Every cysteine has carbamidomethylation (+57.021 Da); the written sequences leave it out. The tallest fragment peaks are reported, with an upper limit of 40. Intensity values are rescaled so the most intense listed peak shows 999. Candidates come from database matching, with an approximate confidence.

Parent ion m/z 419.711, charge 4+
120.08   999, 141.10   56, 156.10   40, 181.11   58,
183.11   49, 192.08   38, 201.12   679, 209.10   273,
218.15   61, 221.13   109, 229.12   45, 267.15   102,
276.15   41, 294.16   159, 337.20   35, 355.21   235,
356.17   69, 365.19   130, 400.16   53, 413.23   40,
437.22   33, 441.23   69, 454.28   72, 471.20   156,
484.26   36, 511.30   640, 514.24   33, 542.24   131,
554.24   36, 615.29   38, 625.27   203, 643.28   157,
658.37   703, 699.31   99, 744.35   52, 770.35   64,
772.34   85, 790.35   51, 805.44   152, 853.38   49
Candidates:
#1 DLAHFDATFFGVHAK | confident, 99%
Mods: none
Chemical formula: C79H110N20O21
Monoisotopic mass: 1674.8154 Da
Measured neutral mass: 1674.815 Da
Residues whose order the peaks leave open: D1-L2, A3-H4, F5-D6, A14-K15
Identified fragments:
120.08 F immonium
181.11 internal AH-CO
201.12 a2
209.10 internal AH
218.15 y2
229.12 b2
294.16 internal GVH
337.20 y3-H2O
355.21 y3
356.17 internal AHF
365.19 internal GVHA
400.16 internal HFD
437.22 b4
441.23 internal FGVH
454.28 y4
471.20 internal AHFD
511.30 y5
658.37 y6
699.31 b6
770.35 b7
805.44 y7
853.38 b8-H2O

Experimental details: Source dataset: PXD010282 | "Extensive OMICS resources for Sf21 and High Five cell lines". Species in the dataset: Spodoptera frugiperda and Trichoplusia ni. The sample: strain: High Five; material: cells; extract: tryptic peptides, high pH reversed-phase prefractionated; method: MaxQuant Andromeda peak list, HCD FTMS. Digestion protease: trypsin. These are deconvoluted peaks, so an ion of higher charge, the precursor included, can appear at its 1+ m/z.